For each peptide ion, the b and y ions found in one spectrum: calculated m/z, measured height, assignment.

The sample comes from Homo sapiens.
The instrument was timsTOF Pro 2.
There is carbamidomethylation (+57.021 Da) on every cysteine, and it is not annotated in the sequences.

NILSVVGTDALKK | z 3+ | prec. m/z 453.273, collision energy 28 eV
Peak: 228.134 / 11 (b2); Peak: 275.208 / 55 (y2)
Peak: 341.218 / 39 (b3); Peak: 416.250 / 57 (y8++)
Peak: 428.250 / 30 (b4); Peak: 459.329 / 35 (y4)
Peak: 509.301 / 54 (y10++); Peak: 565.843 / 29 (y11++)
Peak: 675.404 / 19 (y6); Peak: 732.425 / 100 (y7)
Peak: 784.456 / 23 (b8); Peak: 831.493 / 63 (y8)
Peak: 930.562 / 21 (y9); Peak: 1017.594 / 12 (y10)

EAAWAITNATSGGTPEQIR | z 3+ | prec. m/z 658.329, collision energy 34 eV
Peak: 416.262 / 33 (y3); Peak: 458.203 / 81 (b4)
Peak: 523.267 / 42 (y10++); Peak: 545.304 / 40 (y4)
Peak: 615.807 / 78 (y12++); Peak: 642.325 / 48 (b6)
Peak: 642.357 / 94 (y5); Peak: 743.372 / 70 (b7)
Peak: 743.405 / 23 (y6); Peak: 758.392 / 59 (y15++)
Peak: 800.426 / 54 (y7); Peak: 851.431 / 56 (y16++)
Peak: 857.415 / 42 (b8); Peak: 857.448 / 29 (y8)
Peak: 928.452 / 27 (b9); Peak: 944.480 / 100 (y9)
Peak: 1029.500 / 50 (b10); Peak: 1045.527 / 39 (y10)
Peak: 1173.553 / 31 (b12); Peak: 1331.655 / 49 (y13)

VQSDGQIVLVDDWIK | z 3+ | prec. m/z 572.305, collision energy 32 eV
Peak: 388.203 / 83 (y6++); Peak: 487.215 / 87 (b5)
Peak: 494.279 / 99 (y8++); Peak: 561.303 / 91 (y4)
Peak: 615.273 / 64 (b6); Peak: 676.330 / 87 (y5)
Peak: 728.357 / 16 (b7); Peak: 744.391 / 46 (y13++)
Peak: 775.398 / 65 (y6); Peak: 827.426 / 39 (b8)
Peak: 888.483 / 81 (y7); Peak: 987.551 / 100 (y8)

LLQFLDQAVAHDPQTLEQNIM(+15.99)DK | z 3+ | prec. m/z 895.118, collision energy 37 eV
Peak: 355.234 / 39 (b3); Peak: 502.302 / 44 (b4)
Peak: 503.747 / 55 (y8++); Peak: 554.271 / 100 (y9++)
Peak: 615.386 / 44 (b5); Peak: 636.302 / 36 (y5)
Peak: 666.827 / 53 (y11++); Peak: 676.354 / 14 (b12++)
Peak: 724.340 / 51 (y12++); Peak: 724.880 / 65 (b13++)
Peak: 730.413 / 49 (b6); Peak: 764.361 / 39 (y6)
Peak: 788.910 / 35 (b14++); Peak: 828.388 / 4 (y14++)
Peak: 839.433 / 15 (b15++); Peak: 877.923 / 34 (y15++)
Peak: 893.403 / 38 (y7); Peak: 913.441 / 81 (y16++)
Peak: 929.509 / 40 (b8); Peak: 960.497 / 53 (b17++)
Peak: 977.470 / 45 (y17++); Peak: 1006.487 / 36 (y8)
Peak: 1034.984 / 50 (y18++); Peak: 1091.526 / 28 (y19++)
Peak: 1099.615 / 27 (b10); Peak: 1107.535 / 44 (y9)
Peak: 1165.060 / 62 (y20++); Peak: 1211.607 / 45 (b21++)
Peak: 1332.646 / 13 (y11)

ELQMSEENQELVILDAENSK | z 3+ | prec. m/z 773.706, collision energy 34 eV
Peak: 243.134 / 78 (b2); Peak: 551.311 / 42 (y10++)
Peak: 776.378 / 51 (y7); Peak: 801.404 / 100 (y14++)
Peak: 961.393 / 36 (b8); Peak: 1038.991 / 84 (y18++)
Peak: 1095.533 / 44 (y19++); Peak: 1218.494 / 29 (b10)